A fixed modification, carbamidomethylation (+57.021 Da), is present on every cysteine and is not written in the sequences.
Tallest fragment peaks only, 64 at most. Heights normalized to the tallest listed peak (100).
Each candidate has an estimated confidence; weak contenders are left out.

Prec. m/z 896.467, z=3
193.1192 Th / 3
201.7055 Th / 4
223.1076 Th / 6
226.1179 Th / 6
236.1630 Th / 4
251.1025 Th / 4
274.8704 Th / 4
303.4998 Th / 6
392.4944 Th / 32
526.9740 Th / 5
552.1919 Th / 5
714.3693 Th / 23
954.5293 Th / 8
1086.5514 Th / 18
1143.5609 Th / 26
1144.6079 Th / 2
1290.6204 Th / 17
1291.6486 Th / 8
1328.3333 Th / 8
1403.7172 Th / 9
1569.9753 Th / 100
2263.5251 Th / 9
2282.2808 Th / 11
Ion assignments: 714.3693 is y5; 1086.5514 is y8 +PQF; 1143.5609 is y9 +G; 1290.6204 is y10 +F; 1403.7172 is y11 +I; 226.1179 is b3-H2O
Interpretation: GSVSPAFTPLDIVIFGPQFPQWQR
Confidence in the match: 0.60

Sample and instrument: Organism: Schistosoma mansoni. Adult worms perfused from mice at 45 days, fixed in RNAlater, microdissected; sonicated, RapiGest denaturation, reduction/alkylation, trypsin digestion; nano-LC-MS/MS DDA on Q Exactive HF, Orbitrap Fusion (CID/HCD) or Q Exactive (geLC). The sample: material: esophageal fragment; time: adult, 45 days after mouse infection. Peptides were generated by digestion with trypsin.